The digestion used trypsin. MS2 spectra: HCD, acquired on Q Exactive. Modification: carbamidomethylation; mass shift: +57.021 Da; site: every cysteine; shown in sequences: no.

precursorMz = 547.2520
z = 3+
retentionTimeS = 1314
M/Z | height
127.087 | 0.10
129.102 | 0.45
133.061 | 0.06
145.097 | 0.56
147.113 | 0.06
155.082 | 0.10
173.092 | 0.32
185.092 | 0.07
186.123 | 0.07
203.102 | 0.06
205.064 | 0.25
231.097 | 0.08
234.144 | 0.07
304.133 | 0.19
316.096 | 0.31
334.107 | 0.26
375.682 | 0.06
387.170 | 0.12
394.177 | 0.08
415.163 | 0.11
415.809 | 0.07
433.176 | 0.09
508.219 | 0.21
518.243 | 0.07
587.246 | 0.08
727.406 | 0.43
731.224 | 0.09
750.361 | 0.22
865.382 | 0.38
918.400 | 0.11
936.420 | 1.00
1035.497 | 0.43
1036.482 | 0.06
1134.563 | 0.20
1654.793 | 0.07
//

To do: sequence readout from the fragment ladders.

For the precursor at m/z 547.2520 in charge state 3+, the neutral mass is 1638.734 Da.

y ions in order from the C-terminus, measured from water plus a proton (19.018):
y1 147.113: +128.095 = K
y2 234.144: +87.031 = S
y3 394.177: +160.033 = C(+57.02)
y4 508.219: +114.042 = N
y 750.361: +242.142 = a gap (could be E + L/I, or K + N, in either order)
y 865.382: +115.021 = D
y 936.420: +71.038 = A
y 1035.497: +99.077 = V
y 1134.563: +99.066 = V
From the final y ion to the full peptide (MH+): 505.18 = residues not identified by this step

Partial sequence: <505.18>VVAD<242.142>NCSK.

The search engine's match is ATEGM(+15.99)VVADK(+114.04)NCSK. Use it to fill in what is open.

505.18 = ATEGM(+15.99) (calculated 505.184)
242.142 = K(+114.04) (calculated 242.138)
The whole peptide comes to 1638.734 Da, against 1638.734 measured.

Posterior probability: 99%
Matched peaks:
mz,ion
936.420,y7
145.097,a2
129.102,y1-H2O
1035.497,y8
865.382,y6
173.092,b2
316.096,int(EGM(+15.99)-H2O)
334.107,int(EGM(+15.99))
205.064,int(GM(+15.99))
750.361,y5
508.219,y4
1134.563,y9
304.133,int(GM(+15.99)V)
918.400,y7-H2O
155.082,b2-H2O
433.176,int(EGM(+15.99)V)
587.246,b6-H2O
394.177,y3
231.097,int(TE)
234.144,y2
518.243,y8 2+
375.682,y5 2+
147.113,y1
203.102,int(TE-CO)